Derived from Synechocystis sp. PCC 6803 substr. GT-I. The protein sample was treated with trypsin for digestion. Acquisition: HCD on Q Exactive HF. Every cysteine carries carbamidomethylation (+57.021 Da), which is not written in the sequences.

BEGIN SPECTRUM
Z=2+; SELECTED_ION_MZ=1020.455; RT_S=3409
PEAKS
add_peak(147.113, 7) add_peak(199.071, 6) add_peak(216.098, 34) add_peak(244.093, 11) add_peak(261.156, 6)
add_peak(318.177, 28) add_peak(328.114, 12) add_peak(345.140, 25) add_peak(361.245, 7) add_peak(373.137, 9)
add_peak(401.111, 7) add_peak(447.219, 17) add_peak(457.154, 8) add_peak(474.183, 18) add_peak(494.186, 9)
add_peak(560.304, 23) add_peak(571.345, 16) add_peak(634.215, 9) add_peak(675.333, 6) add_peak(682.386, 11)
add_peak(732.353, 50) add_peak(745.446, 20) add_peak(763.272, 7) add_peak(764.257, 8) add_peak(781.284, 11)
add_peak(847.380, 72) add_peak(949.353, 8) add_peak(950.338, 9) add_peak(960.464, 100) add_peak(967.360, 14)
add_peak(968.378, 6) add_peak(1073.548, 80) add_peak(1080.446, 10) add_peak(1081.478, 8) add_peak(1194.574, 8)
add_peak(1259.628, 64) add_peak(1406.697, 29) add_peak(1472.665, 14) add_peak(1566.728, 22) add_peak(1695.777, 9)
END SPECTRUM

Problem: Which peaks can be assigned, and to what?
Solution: 147.113 y1+, 261.156 y2+, 318.177 y3+, 447.219 y4+, 560.304 y5+, 675.333 y6+, 732.353 y7+, 847.380 y8+, 960.464 y9+, 1073.548 y10+, 1259.628 y11+, 1406.697 y12+, 1566.728 y13+, 1695.777 y14+, 216.098 b2+, 345.140 b3+, 474.183 b4+, 634.215 b5+, 781.284 b6+, 967.360 b7+, 1080.446 b8+, 199.071 b2-NH3+, 328.114 b3-NH3+, 457.154 b4-NH3+, 763.272 b6-H2O+, 764.257 b6-NH3+, 949.353 b7-H2O+, 950.338 b7-NH3+, 244.093 NE internal, 373.137 NEE internal, 494.186 CFW internal

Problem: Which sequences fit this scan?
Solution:
  TNEECFWIIDGDLEGNK [confident, 99%]